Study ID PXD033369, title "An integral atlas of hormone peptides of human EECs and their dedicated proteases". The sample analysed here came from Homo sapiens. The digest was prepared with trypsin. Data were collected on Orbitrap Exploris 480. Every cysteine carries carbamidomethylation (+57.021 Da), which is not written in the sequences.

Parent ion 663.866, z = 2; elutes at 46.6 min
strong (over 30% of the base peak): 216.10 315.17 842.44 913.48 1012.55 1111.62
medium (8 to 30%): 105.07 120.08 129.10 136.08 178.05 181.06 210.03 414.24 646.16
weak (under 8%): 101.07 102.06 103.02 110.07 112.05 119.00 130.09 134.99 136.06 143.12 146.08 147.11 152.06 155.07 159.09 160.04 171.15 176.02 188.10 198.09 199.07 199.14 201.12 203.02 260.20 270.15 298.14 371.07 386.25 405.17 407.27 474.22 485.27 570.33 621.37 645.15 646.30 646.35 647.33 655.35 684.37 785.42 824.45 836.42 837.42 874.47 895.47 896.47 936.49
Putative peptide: SQVVAGTNYFIK [very strong]
Formula: C61H95N15O18; Bond coverage: 10 of 11; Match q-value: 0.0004; Source protein: Cystatin-B (CSTB, P04080); Organism: Homo sapiens; Precursor neutral mass: 1325.717 Da
Annotation: 101.07 is Imm-Q, 120.08 is Imm-F, 129.10 is y1-H2O, 130.09 is y1-NH3, 136.08 is Imm-Y, 147.11 is y1, 171.15 is int. VV-CO, 188.10 is a2, 198.09 is b2-H2O, 199.07 is b2-NH3, 199.14 is int. VV, 216.10 is b2, 260.20 is y2, 298.14 is b3-NH3, 315.17 is b3, 407.27 is y3, 414.24 is b4, 485.27 is b5, 570.33 is y4, 655.35 is p-NH3^2, 684.37 is y5, 785.42 is y6, 842.44 is y7, 895.47 is y8-H2O, 913.48 is y8, 1012.55 is y9, 1111.62 is y10